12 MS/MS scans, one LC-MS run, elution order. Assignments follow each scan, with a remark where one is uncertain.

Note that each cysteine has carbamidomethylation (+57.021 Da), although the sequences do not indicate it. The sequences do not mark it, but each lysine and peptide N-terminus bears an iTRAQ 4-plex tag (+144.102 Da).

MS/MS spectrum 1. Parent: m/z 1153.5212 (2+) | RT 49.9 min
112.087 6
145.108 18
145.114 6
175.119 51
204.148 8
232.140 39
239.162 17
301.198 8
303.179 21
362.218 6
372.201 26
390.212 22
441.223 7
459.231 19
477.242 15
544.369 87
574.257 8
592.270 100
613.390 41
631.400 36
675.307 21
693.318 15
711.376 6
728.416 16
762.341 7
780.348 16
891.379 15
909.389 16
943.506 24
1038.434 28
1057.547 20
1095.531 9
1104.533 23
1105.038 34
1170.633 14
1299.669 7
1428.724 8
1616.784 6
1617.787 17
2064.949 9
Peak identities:
y1	175.119
y3	544.369
b1	232.140
b2	303.179
b3	390.212
b4	477.242
b5	592.270
b6	693.318
b7	780.348
b8	909.389
b9	1038.434
y4-H3PO4	613.390
y5-H3PO4	728.416
y7-H3PO4	943.506
y8-H3PO4	1057.547
y9-H3PO4	1170.633
y10-H3PO4	1299.669
y11-H3PO4	1428.724
b3-H2O	372.201
b4-H2O	459.231
b5-H2O	574.257
b6-H2O	675.307
b7-H2O	762.341
b8-H2O	891.379
a1	204.148
a3	362.218
precursor-H3PO4²⁺	1104.533
imm. R-NH3	112.087
cleaved tag	145.108
precursor-H3PO4²⁺+i	1105.038
Proposed sequence: SASSDTSEELNSQDS(+79.97)PKR (firm, 98%)
Calculated mass: 2305.0315 Da; Intensity explained: 86%; Organism: Mus musculus

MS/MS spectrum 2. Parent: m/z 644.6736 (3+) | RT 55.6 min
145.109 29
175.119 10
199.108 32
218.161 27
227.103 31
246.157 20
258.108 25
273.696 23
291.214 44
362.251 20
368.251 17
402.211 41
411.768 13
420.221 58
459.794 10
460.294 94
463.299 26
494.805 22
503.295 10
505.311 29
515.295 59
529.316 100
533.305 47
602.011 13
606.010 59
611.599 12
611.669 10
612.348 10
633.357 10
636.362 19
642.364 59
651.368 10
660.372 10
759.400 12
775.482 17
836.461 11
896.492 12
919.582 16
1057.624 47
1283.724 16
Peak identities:
y1	291.214
y2	362.251
y3	463.299
y4²⁺	368.251
y5²⁺	411.768
y6	919.582
y6²⁺	460.294
b1	246.157
b3	420.221
b4	533.305
b6	759.400
y7-H3PO4²⁺	494.805
y10-H3PO4²⁺	651.368
b3-H2O	402.211
b4-H2O	515.295
b5-H2O	612.348
a1	218.161
a4	505.311
int PE-CO	199.108
int PE	227.103
cleaved tag	145.109
Proposed sequence: TSSLPESS(+79.97)PSKTAK (good, 95%)
Calculated mass: 1930.9978 Da; Intensity explained: 58%; Organism: Mus musculus

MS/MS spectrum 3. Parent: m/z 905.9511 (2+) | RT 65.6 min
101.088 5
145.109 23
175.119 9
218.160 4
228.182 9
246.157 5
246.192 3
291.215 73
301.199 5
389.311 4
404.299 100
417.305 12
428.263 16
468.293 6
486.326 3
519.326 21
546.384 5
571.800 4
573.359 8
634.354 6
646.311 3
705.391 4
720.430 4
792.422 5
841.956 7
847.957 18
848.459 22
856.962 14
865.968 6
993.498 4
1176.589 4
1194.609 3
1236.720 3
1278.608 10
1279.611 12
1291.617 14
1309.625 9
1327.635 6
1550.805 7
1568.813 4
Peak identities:
y1	291.215
y2	404.299
y3	519.326
y4	634.354
y5	705.391
y6	792.422
y8	993.498
b1	417.305
b2-H3PO4	486.326
b3-H3PO4	573.359
b4-H3PO4	720.430
b9-H3PO4	1194.609
b10-H3PO4	1309.625
a1	389.311
precursor-H3PO4²⁺	856.962
cleaved tag	145.109
Proposed sequence: KS(+79.97)SFSNSADDIK (tentative, 60%); alternatively KSS(+79.97)FSNSADDIK (speculative, 35%)
Organism: Mus musculus

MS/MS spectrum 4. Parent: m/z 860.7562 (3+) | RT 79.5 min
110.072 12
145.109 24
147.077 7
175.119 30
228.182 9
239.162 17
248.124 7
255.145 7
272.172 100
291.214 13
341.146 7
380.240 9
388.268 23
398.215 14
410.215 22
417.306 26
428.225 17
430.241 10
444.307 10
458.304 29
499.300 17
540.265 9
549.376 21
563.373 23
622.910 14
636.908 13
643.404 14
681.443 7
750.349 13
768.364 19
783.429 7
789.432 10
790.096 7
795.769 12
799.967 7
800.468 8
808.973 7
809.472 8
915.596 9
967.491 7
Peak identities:
y1	175.119
y2	272.172
b1	417.306
b3	643.404
b4	915.596
b4²⁺	458.304
b6²⁺	563.373
b7²⁺	636.908
y2-NH3	255.145
y4-H3PO4	428.225
y7-H3PO4	768.364
b11-H3PO4²⁺	808.973
int PQD	341.146
int PEK	499.300
cleaved tag	145.109
b11-H3PO4²⁺+i	809.472
Proposed sequence: KPEKPLFSSTS(+79.97)PQDSS(+79.97)PR (fair, 65%); alternatively KPEKPLFSS(+79.97)TSPQDSS(+79.97)PR (speculative, 10%); alternatively KPEKPLFS(+79.97)STSPQDSS(+79.97)PR (speculative, 5%); alternatively none of these (speculative, 20%)

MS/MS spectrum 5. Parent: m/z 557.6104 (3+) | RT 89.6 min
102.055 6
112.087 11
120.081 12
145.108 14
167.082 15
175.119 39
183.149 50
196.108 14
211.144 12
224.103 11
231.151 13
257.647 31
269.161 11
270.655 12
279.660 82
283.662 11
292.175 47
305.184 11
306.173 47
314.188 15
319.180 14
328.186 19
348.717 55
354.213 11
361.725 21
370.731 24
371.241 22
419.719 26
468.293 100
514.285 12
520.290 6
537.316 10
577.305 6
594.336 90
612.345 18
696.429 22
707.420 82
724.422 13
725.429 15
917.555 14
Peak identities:
y1	175.119
y3	371.241
y4	468.293
y3-NH3	354.213
y5-H3PO4	537.316
y5-H3PO4²⁺	269.161
y6-H3PO4	594.336
y7-H3PO4	707.420
y9-H3PO4	917.555
b4-H3PO4²⁺	279.660
b5-H3PO4²⁺	328.186
int PI-CO	183.149
int PI	211.144
imm. R-NH3	112.087
cleaved tag	145.108
Proposed sequence: RSTS(+79.97)PIIGS(+79.97)PPVR (good, 90%)
Calculated mass: 1669.8076 Da; Intensity explained: 54%; Organism: Mus musculus

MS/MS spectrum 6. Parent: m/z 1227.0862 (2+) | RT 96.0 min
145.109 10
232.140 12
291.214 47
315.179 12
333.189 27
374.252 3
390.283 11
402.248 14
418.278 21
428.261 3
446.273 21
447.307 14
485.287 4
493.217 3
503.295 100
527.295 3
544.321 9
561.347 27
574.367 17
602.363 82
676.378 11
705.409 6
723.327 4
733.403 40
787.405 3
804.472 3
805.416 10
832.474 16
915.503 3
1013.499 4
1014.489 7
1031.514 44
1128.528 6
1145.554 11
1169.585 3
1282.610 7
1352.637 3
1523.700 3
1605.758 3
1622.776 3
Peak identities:
y1	291.214
y2	390.283
y3	447.307
y4	561.347
y5	676.378
y6	805.416
y8	1031.514
y9	1145.554
y10	1282.610
b1	232.140
b2	333.189
b3	446.273
b4	503.295
b5	602.363
b6	733.403
b7	832.474
y4-NH3	544.321
y6-H2O	787.405
y8-H2O	1013.499
y8-NH3	1014.489
y9-NH3	1128.528
y14-H3PO4	1622.776
b2-H2O	315.179
b3-H2O	428.261
b4-H2O	485.287
b8-H2O	915.503
a3	418.278
a5	574.367
a6	705.409
a7	804.472
cleaved tag	145.109
Proposed sequence: STIGVMVTAS(+79.97)HNPEEDNGVK (fair, 65%); alternatively STIGVMVT(+79.97)ASHNPEEDNGVK (speculative, 30%)
Organism: Mus musculus

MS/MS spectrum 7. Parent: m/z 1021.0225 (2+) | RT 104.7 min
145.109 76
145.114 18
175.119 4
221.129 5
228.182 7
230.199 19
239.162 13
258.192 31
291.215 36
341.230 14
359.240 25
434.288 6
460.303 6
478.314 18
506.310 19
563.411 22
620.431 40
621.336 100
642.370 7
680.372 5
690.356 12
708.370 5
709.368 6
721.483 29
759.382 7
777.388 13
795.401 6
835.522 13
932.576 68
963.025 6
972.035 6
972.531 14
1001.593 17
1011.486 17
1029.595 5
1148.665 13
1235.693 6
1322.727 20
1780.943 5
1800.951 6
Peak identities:
y1	291.215
y2	563.411
y3	620.431
y4	721.483
y5	835.522
y6	932.576
b1	258.192
b2	359.240
b3	506.310
b4	621.336
b5	708.370
b6	795.401
y7-H3PO4	1001.593
y8-H3PO4	1148.665
y9-H3PO4	1235.693
y10-H3PO4	1322.727
b2-H2O	341.230
b5-H2O	690.356
b6-H2O	777.388
b8-H3PO4	1011.486
a1	230.199
a3	478.314
a5	680.372
precursor-H3PO4²⁺	972.035
int PNTGK	642.370
cleaved tag	145.109
Proposed sequence: LTFDSSFS(+79.97)PNTGKK (firm, 99%)
Calculated mass: 2040.0294 Da; Intensity explained: 86%; Organism: Mus musculus

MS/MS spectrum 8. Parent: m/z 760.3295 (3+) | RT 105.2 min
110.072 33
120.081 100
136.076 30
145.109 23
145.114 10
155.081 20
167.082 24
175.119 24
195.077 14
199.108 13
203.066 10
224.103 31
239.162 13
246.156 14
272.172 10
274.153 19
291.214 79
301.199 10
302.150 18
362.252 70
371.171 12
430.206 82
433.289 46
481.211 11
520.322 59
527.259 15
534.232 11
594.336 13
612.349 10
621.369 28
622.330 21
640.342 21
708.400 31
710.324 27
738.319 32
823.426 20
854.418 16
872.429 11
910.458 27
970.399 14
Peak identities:
y1	291.214
y2	362.252
y3	433.289
y4	520.322
y5	621.369
y6	708.400
y7	823.426
y8	910.458
b1	274.153
b5	738.319
b3-H3PO4	430.206
b4-H3PO4	527.259
b5-H3PO4	640.342
b7-H3PO4	970.399
a1	246.156
a5	710.324
int PG	155.081
int SD	203.066
int PGF	302.150
imm. F	120.081
imm. Y	136.076
cleaved tag	145.109
Proposed sequence: ESS(+79.97)PLYS(+79.97)PGFSDSTSAAK (fair, 80%); alternatively ES(+79.97)SPLYS(+79.97)PGFSDSTSAAK (speculative, 15%)
Organism: Mus musculus

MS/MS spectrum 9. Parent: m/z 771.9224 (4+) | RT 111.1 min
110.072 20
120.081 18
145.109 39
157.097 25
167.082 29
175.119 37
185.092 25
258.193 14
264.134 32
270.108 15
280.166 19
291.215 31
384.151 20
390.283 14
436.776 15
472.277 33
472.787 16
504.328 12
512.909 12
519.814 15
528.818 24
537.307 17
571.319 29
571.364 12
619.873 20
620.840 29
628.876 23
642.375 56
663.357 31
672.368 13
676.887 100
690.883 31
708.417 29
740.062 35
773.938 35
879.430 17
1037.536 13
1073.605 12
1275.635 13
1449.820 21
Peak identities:
y1	175.119
y5	571.319
y6	672.368
y7²⁺	472.787
y8	1073.605
y8²⁺	537.307
y10²⁺	642.375
b1	258.193
b6²⁺	436.776
b8²⁺	528.818
b10²⁺	628.876
y11-H3PO4²⁺	676.887
y12-H3PO4	1449.820
y13-H3PO4²⁺	773.938
b8-H2O²⁺	519.814
b10-H2O²⁺	619.873
int SP-CO	157.097
int SP-H2O	167.082
int SP	185.092
cleaved tag	145.109
Proposed sequence: LSPAKSPSLSPSPPS(+79.97)PIEKTPLGER (firm, 98%)
Calculated mass: 3083.6633 Da; Intensity explained: 56%; Organism: Mus musculus

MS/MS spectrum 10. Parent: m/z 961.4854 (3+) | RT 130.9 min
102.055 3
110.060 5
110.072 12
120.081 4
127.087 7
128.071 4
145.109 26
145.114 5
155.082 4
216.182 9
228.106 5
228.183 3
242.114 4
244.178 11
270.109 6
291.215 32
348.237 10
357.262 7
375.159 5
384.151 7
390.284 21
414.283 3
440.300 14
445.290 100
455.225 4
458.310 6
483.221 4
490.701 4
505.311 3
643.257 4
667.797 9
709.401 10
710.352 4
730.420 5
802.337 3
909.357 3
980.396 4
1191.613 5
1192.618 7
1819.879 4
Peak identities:
y1	291.215
y2	348.237
y3	445.290
y6	730.420
b1	244.178
b2	357.262
b3	458.310
b3-H2O	440.300
a1	216.182
int PG-CO	127.087
int PG	155.082
int DPG	270.109
cleaved tag	145.109
Proposed sequence: VLTPTQVM(+15.99)NRPSSIS(+79.97)WDGLDPGK (speculative, 25%); alternatively VLTPT(+79.97)QVM(+15.99)NRPSSISWDGLDPGK (speculative, 20%); alternatively VLTPTQVM(+15.99)NRPSS(+79.97)ISWDGLDPGK (speculative, 20%); alternatively VLTPTQVM(+15.99)NRPS(+79.97)SISWDGLDPGK (speculative, 15%); alternatively none of these (speculative, 20%)

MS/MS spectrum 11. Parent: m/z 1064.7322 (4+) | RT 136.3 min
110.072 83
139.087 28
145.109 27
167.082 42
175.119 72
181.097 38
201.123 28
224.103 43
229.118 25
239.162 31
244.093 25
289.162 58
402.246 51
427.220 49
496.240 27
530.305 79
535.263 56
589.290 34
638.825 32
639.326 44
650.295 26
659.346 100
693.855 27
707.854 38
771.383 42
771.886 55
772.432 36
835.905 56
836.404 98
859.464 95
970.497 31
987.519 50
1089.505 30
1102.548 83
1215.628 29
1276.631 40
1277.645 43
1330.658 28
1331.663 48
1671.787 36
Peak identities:
y1	175.119
y2	289.162
y3	402.246
y4	530.305
y5	659.346
y6	772.432
y7	859.464
y8	987.519
y9	1102.548
y10	1215.628
y11	1330.658
b3	535.263
b4	650.295
b9²⁺	589.290
b10	1276.631
b10²⁺	638.825
b12²⁺	771.383
b13²⁺	835.905
y8-NH3	970.497
int VT	201.123
int LD	229.118
int QD	244.093
int PTLD	427.220
imm. H	110.072
cleaved tag	145.109
b10²⁺+i	639.326
b12²⁺+i	771.886
b13²⁺+i	836.404
b10+i	1277.645
Proposed sequence: FQDDRVTNGVHQEPNTGSS(+79.97)PGS(+79.97)PTLDIDQSIEQLNR (speculative, 30%); alternatively FQDDRVTNGVHQEPNTGS(+79.97)S(+79.97)PGSPTLDIDQSIEQLNR (speculative, 15%); alternatively FQDDRVTNGVHQEPNTGS(+79.97)SPGS(+79.97)PTLDIDQSIEQLNR (speculative, 10%); alternatively FQDDRVTNGVHQEPNTGSS(+79.97)PGSPT(+79.97)LDIDQSIEQLNR (speculative, 10%); alternatively none of these (speculative, 35%)

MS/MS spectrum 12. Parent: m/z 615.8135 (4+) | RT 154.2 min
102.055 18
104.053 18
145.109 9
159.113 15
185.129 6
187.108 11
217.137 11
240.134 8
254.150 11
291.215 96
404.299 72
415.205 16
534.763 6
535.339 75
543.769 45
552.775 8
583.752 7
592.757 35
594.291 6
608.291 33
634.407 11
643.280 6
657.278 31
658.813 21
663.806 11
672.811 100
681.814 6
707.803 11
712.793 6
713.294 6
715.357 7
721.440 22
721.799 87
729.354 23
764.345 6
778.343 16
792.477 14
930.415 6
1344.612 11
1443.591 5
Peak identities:
y1	291.215
y2	404.299
y3	535.339
y4	634.407
y5	721.440
y6	792.477
b9²⁺	592.757
b10²⁺	657.278
b11²⁺	721.799
b12²⁺	778.343
b3-H3PO4	415.205
b9-H3PO4²⁺	543.769
b9-H2O²⁺	583.752
b10-H3PO4²⁺	608.291
b11-H3PO4	1344.612
b11-H3PO4²⁺	672.811
b11-H2O²⁺	712.793
b12-H3PO4²⁺	729.354
int SV-CO	159.113
int LA	185.129
int SV	187.108
imm. E	102.055
imm. M	104.053
cleaved tag	145.109
b11-H2O²⁺+i	713.294
Proposed sequence: S(+79.97)NSGRELTDEEILASVMIK (tentative, 55%); alternatively SNS(+79.97)GRELTDEEILASVMIK (speculative, 30%); alternatively SNSGRELT(+79.97)DEEILASVMIK (speculative, 10%)
Organism: Mus musculus

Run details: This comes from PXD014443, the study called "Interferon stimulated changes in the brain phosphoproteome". Taxon: Mus musculus. Sample conditions: material: primary astrocytes; extract: singly phosphorylated peptides; fraction: 2. Digestion enzyme: trypsin. Instrument of acquisition: Q Exactive.